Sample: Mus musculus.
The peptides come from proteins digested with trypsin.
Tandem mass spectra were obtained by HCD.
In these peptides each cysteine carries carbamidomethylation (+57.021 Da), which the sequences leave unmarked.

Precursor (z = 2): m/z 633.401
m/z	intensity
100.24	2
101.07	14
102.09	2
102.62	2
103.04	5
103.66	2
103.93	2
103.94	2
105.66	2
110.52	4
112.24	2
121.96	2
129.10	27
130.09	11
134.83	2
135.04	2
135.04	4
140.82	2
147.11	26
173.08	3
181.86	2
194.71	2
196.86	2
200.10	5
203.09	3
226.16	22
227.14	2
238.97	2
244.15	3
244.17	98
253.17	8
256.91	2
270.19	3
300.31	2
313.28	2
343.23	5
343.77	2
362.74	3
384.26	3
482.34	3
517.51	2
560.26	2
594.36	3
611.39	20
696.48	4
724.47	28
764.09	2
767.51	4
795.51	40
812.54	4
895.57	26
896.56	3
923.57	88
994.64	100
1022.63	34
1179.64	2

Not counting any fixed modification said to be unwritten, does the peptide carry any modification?
No reportable modification.

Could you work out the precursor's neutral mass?
1264.787 Da = 2 × (m/z − 1.00728).

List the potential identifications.
LRLVEIAQVPK, probability 0.99

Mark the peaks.
mz,ion
101.07,Imm-Q
129.10,y1-H2O+
130.09,y1-NH3+
147.11,y1+
200.10,internal AQ
226.16,y2-H2O+
227.14,y2-NH3+
244.17,y2+
253.17,b2-NH3+
270.19,b2+
343.23,y3+
362.74,b6++
482.34,b4+
594.36,b5-NH3+
611.39,b5+
696.48,a6+
724.47,b6+
767.51,a7+
795.51,b7+
895.57,a8+
923.57,b8+
994.64,a9+
1022.63,b9+

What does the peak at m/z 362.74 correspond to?
Peak m/z 362.74 -> b6++: the first 6 residues (LRLVEI), charge 2+.

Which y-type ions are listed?
y1, y2 and y3.

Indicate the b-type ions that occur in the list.
b2, b4, b5, b6, b7, b8 and b9.

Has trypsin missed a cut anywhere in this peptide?
Yes: after R2 (1 in all).